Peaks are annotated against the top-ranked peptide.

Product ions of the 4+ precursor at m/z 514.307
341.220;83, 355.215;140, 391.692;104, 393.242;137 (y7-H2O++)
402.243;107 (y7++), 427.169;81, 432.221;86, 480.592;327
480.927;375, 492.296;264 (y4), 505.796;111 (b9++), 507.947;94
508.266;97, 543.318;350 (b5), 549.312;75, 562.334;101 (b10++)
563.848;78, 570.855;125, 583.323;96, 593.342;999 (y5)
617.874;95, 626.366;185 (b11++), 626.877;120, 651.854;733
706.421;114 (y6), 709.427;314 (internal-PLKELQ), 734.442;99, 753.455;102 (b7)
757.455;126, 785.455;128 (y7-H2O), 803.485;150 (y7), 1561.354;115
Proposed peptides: {"KVDTVPLKELQPLTGFIR": "90%"}
Modified residues: none | Calculated mass: 2053.1936 Da | Matched intensity: 50% | Bonds covered: 8 of 17 | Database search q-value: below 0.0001 | Organism: Myxococcus xanthus | Neutral mass: 2053.199 Da

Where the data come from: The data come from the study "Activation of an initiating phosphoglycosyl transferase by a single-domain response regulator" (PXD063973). Material from Myxococcus xanthus DK 1622 was analysed. Recorded for this sample: strain: DK1622 background; material: cells. Protease used: trypsin. Fragmentation by HCD; spectra measured on Orbitrap Exploris 480.